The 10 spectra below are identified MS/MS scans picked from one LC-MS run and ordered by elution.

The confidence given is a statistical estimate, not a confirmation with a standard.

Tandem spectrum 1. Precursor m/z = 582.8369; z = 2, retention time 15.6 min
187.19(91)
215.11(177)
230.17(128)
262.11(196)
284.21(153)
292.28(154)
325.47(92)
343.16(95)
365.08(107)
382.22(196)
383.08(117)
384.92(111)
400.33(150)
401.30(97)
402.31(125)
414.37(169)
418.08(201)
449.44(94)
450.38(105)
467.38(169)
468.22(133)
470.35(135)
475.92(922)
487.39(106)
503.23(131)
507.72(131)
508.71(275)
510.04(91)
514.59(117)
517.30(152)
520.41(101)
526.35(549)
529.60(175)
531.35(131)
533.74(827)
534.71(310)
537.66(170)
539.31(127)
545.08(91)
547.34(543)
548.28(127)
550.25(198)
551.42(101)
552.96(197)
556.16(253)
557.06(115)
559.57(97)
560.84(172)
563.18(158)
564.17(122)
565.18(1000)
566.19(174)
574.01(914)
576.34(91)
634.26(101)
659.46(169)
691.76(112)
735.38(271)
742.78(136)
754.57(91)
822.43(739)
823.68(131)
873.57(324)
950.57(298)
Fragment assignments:
- y2+, 292.28
- y5+, 634.26
- y6+, 735.38
- y7+, 822.43
- y8+, 950.57
- y8++, 475.92
- y9++, 526.35
- b2+, 215.11
- b3+, 343.16
- b5+, 531.35
- b6+, 659.46
- b8+, 873.57
- b7-H2O+, 754.57
- a2+, 187.19
- a4+, 402.31
- precursor-H2O++, 574.01
Putative peptide: LTKSTKLTC(cam)L [0.99]
Calculated monoisotopic mass: 1163.6584 Da

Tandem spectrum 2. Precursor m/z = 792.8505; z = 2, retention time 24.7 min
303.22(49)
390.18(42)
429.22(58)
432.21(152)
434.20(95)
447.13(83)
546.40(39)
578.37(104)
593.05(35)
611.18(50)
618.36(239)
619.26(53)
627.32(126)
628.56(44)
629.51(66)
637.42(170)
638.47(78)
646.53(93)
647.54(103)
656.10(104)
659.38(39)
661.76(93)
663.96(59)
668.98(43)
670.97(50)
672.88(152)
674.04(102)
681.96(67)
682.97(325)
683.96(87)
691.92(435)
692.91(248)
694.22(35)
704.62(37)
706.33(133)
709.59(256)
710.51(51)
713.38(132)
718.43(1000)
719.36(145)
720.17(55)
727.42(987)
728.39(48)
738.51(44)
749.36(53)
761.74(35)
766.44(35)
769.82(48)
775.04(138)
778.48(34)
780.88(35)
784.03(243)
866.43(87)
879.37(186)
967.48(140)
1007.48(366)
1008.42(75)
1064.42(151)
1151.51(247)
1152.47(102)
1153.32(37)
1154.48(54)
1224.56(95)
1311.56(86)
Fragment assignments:
- y4+, 434.20
- y6+, 578.37
- y7+, 706.33
- y8+, 866.43
- y9+, 967.48
- y11+, 1224.56
- y13++, 749.36
- b5+, 618.36
- b6+, 719.36
- b7+, 879.37
- b8+, 1007.48
- b9+, 1064.42
- b10+, 1151.51
- b11+, 1311.56
- b12++, 691.92
- b13++, 727.42
- b12-H2O++, 682.97
- b13-H2O++, 718.43
- precursor-H2O++, 784.03
- b5+ iso1, 619.26
- b6+ iso1, 720.17
- b8+ iso1, 1008.42
- b10+ iso1, 1152.47
Putative peptide: SIC(cam)TRTC(cam)QGSC(cam)AAL [0.99]
Calculated monoisotopic mass: 1583.6854 Da; Source protein: IgGFc-binding protein (FCGBP, Q9Y6R7)

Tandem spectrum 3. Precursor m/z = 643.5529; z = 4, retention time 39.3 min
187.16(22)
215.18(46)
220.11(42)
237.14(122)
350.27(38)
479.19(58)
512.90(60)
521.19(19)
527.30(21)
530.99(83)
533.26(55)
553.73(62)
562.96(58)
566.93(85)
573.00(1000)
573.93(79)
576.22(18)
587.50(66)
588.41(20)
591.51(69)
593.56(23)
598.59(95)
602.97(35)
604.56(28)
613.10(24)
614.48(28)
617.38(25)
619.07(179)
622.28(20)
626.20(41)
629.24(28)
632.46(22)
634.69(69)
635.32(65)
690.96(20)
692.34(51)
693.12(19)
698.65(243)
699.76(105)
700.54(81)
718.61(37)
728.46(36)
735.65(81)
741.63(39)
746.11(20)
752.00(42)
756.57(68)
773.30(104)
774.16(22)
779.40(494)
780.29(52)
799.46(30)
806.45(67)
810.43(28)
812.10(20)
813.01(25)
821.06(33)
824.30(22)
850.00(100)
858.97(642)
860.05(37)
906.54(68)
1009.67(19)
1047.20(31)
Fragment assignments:
- y5+, 617.38
- y13++, 756.57
- y14++, 821.06
- y18++, 1047.20
- y18+++, 698.65
- y20+++, 779.40
- b2+, 237.14
- b3+, 350.27
- b4+, 479.19
- b5+, 576.22
- b9++, 530.99
- b16+++, 619.07
- y20-H2O+++, 773.30
- b13-H2O++ or y19-H2O+++, 735.65
Putative peptide: VHLEPMSHELPC(cam)GHTQTVQAHY [0.99]
Calculated monoisotopic mass: 2570.1795 Da; Source protein: Alpha-2-macroglobulin (A2M, P01023)

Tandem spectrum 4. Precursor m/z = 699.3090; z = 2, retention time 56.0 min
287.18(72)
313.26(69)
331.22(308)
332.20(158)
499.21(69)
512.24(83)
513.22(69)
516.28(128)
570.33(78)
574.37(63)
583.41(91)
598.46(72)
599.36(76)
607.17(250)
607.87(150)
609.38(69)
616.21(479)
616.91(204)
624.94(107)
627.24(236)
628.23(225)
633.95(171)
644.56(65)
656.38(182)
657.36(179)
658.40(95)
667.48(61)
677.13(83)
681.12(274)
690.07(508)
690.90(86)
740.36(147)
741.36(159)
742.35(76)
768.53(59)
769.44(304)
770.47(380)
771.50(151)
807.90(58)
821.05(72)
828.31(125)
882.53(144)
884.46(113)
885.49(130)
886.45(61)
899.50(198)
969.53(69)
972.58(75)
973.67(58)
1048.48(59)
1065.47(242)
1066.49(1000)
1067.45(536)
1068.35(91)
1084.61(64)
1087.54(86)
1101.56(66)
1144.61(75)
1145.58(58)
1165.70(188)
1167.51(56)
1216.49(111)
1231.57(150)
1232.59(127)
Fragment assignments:
- y6+, 741.36
- y7+, 828.31
- b6+, 570.33
- b11+, 1101.56
- b12+, 1216.49
- b8-H2O+, 768.53
- b8-NH3+, 769.44
- b9-NH3+, 884.46
- b11-NH3+, 1084.61
- precursor-H2O++, 690.07
- y6+ iso1, 742.35
Putative peptide: AISGLQSEDEADY [0.90]
Calculated monoisotopic mass: 1396.5994 Da

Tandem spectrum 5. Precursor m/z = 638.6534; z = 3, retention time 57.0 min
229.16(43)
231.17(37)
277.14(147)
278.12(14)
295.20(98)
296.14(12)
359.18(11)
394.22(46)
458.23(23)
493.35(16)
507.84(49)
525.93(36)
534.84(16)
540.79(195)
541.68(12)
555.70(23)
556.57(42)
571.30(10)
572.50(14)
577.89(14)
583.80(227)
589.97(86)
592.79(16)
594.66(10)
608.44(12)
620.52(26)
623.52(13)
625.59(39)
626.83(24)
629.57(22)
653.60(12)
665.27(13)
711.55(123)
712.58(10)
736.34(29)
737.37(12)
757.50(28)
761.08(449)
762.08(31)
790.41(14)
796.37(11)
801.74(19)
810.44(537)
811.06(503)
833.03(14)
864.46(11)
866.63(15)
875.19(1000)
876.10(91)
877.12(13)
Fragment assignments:
- y2+, 295.20
- y3+, 394.22
- y7+, 736.34
- b11++, 525.93
- b12++, 589.97
- b13++, 625.59
- b15++, 711.55
- b16++, 761.08
- b17++, 810.44
- b17+++, 540.79
- b18++, 875.19
- b18+++, 583.80
- y2-H2O+, 277.14
- y7+ iso1, 737.37
Putative peptide: NHGGITGSRGLQAGDVVEF [0.90]
Calculated monoisotopic mass: 1912.9391 Da; Source protein: IgGFc-binding protein (FCGBP, Q9Y6R7)

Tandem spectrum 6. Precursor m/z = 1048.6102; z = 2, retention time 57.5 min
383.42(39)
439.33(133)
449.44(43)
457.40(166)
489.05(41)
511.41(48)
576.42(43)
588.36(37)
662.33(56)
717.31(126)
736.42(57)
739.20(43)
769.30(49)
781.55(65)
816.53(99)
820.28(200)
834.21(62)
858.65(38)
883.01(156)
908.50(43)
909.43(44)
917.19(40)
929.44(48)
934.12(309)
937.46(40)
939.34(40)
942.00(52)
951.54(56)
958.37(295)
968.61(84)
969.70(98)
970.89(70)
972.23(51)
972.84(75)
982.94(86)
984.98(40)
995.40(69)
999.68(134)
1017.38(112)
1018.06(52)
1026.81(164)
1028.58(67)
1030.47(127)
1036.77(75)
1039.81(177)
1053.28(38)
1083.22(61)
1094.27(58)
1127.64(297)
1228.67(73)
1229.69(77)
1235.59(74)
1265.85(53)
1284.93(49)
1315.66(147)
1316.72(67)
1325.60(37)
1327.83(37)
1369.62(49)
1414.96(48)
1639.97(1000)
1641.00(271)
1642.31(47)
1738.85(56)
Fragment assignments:
- y5+, 588.36
- y6+, 717.31
- y7+, 816.53
- y8+, 929.44
- y9+, 1030.47
- y10+, 1127.64
- y11+, 1228.67
- y12+, 1315.66
- y13+, 1414.96
- y15+, 1639.97
- y15++, 820.28
- y16+, 1738.85
- y17++, 934.12
- b4+, 457.40
- b7+, 781.55
- b9+, 969.70
- b18++, 982.94
- b4-H2O+, 439.33
- b9-H2O+, 951.54
- precursor-H2O++, 1039.81
- b9+ iso1, 970.89
- y12+ iso1, 1316.72
- y15+ iso1, 1641.00
Putative peptide: TKKVPQVSTPTLVEVSRNL [0.99]
Calculated monoisotopic mass: 2095.2001 Da; Source protein: Albumin (ALB, P02768)

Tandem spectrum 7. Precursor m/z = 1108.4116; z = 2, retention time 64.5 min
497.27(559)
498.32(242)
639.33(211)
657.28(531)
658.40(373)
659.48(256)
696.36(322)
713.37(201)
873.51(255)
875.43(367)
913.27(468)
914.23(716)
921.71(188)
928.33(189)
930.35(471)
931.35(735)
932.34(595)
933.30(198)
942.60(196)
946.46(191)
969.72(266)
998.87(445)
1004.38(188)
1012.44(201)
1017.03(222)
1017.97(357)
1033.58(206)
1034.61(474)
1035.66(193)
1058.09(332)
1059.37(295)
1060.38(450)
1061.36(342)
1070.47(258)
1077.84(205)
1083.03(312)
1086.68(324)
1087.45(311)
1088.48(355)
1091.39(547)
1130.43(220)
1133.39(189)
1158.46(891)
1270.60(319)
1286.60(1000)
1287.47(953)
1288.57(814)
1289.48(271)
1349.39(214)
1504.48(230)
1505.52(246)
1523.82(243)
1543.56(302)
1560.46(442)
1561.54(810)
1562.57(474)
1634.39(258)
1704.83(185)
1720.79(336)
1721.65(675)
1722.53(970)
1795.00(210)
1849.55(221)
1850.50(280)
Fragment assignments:
- y6+, 713.37
- y7+, 873.51
- y8+, 930.35
- y9+, 1059.37
- y10+, 1130.43
- b5+, 497.27
- b6+, 657.28
- b12+, 1286.60
- b6-H2O+, 639.33
- b5+ iso1, 498.32
- b12+ iso1, 1287.47
Putative peptide: SAPLQC(cam)PDGC(cam)AEGC(cam)QC(cam)DSGF [0.90]
Calculated monoisotopic mass: 2214.8075 Da; Source protein: IgGFc-binding protein (FCGBP, Q9Y6R7)

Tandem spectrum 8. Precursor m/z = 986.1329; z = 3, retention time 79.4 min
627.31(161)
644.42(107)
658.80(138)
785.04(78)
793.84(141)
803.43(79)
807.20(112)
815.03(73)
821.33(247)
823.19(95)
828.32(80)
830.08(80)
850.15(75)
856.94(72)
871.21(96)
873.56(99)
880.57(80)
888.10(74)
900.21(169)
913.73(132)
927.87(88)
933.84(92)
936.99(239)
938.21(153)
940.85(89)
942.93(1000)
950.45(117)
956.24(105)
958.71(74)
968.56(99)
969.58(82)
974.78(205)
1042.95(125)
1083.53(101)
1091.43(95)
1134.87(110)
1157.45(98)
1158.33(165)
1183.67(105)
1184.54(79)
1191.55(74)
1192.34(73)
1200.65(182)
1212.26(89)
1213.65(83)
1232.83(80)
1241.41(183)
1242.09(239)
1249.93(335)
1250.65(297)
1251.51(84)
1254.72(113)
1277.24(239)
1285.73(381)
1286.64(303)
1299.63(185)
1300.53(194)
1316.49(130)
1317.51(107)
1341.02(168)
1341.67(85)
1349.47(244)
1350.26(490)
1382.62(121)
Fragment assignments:
- y24++, 1285.73
- y25++, 1350.26
- b5+, 644.42
- b12+, 1316.49
- b12++, 658.80
- b23++, 1249.93
- y9-H2O+, 968.56
- b5-NH3+, 627.31
- y8+ or b16++, 873.56
- b12+ iso1, 1317.51
Putative peptide: QEETRPGC(cam)GATEPGDC(cam)PKLDSLVAQQL [0.90]
Calculated monoisotopic mass: 2955.3702 Da; Source protein: IgGFc-binding protein (FCGBP, Q9Y6R7)

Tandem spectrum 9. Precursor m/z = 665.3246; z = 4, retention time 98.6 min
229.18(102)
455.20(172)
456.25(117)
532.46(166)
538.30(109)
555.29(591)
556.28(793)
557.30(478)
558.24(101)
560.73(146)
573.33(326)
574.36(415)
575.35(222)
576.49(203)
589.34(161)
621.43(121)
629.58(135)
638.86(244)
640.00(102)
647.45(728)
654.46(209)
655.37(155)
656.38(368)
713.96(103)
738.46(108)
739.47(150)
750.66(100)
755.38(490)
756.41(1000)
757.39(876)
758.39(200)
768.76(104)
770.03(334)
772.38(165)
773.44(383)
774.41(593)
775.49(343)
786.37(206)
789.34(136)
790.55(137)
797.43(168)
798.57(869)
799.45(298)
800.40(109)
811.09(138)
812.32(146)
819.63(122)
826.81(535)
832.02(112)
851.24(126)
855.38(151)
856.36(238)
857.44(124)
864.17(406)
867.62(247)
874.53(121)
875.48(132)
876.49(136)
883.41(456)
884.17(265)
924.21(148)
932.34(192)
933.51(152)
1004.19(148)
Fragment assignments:
- y7+, 812.32
- y14++, 770.03
- y15++, 798.57
- y16++, 864.17
- b7+, 772.38
- b8+, 932.34
- b9++, 532.46
- b10++, 560.73
- b11++, 589.34
- b15++, 811.09
- b16++, 867.62
- b17++, 924.21
- b18++, 1004.19
Putative peptide: KGC(cam)VLDVC(cam)MGGGDRDILC(cam)KALASY [0.90]
Calculated monoisotopic mass: 2657.2434 Da; Source protein: IgGFc-binding protein (FCGBP, Q9Y6R7)

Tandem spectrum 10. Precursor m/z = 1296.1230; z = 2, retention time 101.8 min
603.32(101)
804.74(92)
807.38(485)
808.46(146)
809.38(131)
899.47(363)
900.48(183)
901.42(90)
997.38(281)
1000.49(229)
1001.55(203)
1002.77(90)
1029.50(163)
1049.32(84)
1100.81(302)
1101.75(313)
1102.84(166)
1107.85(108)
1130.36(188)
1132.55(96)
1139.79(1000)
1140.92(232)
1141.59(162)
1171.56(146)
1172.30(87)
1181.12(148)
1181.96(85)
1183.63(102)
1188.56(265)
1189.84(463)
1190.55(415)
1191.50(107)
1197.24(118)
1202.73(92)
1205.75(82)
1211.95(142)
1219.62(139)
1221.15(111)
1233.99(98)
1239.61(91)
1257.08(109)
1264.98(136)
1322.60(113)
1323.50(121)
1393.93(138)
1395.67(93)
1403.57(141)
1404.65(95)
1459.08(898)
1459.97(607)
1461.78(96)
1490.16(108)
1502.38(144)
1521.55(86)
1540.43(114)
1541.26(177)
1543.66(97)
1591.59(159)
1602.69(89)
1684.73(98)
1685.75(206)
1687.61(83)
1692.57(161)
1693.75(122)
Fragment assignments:
- y8+, 899.47
- y9+, 1000.49
- y11+, 1188.56
- y21++, 1139.79
- y22++, 1189.84
- y23++, 1239.61
- b10+, 1029.50
- b13+, 1403.57
- b15+, 1591.59
- b16+, 1692.57
- y8+ iso1, 900.48
- b13+ iso1, 1404.65
- b16+ iso1, 1693.75
Putative peptide: IVTPSGC(cam)GEQNM(ox)IGMTPTVIAVHY [0.90]
Calculated monoisotopic mass: 2590.2230 Da; Source protein: Complement C3 (C3, P01024)

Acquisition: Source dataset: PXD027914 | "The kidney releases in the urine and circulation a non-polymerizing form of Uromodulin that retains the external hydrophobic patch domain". The analysed material came from Homo sapiens. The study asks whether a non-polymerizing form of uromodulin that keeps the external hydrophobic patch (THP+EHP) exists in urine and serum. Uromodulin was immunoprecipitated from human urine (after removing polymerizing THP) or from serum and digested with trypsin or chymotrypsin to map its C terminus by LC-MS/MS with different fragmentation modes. Experimental condition: method: Orbitrap Fusion Lumos, chymotrypsin digest, CID. The peptides result from digestion with chymotrypsin. Fragmentation was carried out by CID. Fragment m/z values are accurate only to about 0.5.